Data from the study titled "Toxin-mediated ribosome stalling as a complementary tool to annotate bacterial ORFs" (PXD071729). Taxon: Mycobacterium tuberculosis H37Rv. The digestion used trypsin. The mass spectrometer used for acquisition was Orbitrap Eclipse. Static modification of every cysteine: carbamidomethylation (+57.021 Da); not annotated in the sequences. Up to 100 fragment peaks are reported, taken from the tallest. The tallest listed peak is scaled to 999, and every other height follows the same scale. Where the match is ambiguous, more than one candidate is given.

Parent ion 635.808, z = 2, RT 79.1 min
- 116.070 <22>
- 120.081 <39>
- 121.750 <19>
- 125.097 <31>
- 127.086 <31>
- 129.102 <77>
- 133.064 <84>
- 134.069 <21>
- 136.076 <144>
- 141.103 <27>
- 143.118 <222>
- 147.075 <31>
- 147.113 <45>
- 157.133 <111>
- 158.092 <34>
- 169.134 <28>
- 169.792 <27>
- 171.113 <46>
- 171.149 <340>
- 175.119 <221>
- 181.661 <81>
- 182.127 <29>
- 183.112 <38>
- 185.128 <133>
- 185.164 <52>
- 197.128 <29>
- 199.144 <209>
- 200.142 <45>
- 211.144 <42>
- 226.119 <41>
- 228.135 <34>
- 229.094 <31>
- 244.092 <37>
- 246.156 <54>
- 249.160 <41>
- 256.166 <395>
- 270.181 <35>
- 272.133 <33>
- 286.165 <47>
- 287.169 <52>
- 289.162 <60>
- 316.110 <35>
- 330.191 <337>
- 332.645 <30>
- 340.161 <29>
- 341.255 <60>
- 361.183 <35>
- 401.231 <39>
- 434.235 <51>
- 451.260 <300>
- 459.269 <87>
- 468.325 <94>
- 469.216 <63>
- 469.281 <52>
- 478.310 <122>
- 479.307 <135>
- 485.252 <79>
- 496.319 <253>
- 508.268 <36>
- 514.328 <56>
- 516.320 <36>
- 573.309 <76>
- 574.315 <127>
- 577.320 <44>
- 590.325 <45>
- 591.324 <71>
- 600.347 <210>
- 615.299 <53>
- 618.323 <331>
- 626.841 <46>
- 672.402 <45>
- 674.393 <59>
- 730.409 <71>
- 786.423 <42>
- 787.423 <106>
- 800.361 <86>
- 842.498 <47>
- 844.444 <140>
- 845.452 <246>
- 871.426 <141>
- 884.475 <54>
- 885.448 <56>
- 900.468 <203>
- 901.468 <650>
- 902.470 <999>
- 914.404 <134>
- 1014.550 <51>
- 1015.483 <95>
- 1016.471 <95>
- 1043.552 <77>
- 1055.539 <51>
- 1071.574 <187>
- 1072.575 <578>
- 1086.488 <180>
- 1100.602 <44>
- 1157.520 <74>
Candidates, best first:
1. IAATNGEEFYR (99%)
Modifications: none
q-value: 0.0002
Protein: Glutathione hydrolase proenzyme (ggtA, I6X9S5)
Precursor neutral mass: 1269.601 Da
Peak labels: 120.08: Imm-F, 136.08: Imm-Y, 157.13: a2, 158.09: y1-NH3, 175.12: y1, 185.13: b2, 256.17: b3, 485.25: y3, 800.36: y6, 914.40: y7, 1086.49: y9, 1157.52: y10
Probably co-isolated: VVGIGGGGVNAVNR [z=2] - 199.14: b2, 289.16: y2, 459.27: y4, 573.31: y5, 786.42: y8, 900.47: y10